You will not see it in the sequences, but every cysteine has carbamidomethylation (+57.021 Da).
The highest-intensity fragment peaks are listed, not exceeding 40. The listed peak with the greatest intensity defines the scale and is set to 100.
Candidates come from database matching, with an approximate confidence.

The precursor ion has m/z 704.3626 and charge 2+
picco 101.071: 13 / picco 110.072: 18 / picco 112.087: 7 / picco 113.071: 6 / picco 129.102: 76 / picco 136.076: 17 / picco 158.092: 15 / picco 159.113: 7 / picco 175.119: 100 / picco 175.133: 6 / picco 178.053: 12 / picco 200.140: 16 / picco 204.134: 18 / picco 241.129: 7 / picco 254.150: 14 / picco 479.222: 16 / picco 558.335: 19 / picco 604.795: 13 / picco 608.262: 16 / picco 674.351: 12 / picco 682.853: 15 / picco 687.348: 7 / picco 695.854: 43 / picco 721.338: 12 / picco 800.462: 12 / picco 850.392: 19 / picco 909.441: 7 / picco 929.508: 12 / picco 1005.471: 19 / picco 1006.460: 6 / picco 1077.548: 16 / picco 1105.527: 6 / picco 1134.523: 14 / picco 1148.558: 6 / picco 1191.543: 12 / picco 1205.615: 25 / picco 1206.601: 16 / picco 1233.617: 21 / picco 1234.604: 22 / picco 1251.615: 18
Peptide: AKQEELEAALQR with a sodium ion in place of a proton (+21.982 Da) (unlocalised) (confidence 0.90)
Neutral mass: 1406.711 Da
Identified fragments: immonium Q = 101.071, immonium R-NH3 = 112.087, y1-NH3 = 158.092, y1 = 175.119, b2 = 200.140, b4 = 479.222, y5 = 558.335, y10++ = 604.795, b5 = 608.262, p-NH3++ = 695.854, y7 = 800.462, b7 = 850.392, y8 = 929.508, a11 = 1205.615, b11 = 1233.617

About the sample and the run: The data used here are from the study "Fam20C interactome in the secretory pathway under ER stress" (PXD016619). Taxon: Homo sapiens. Recorded for this sample: strain: HepG2; material: cells; genotype: FLAG-tagged Fam20C overexpression; extract: anti-FLAG immunoprecipitation, in-gel digest. Proteins were digested with trypsin. Instrument: Q Exactive; fragmentation: HCD.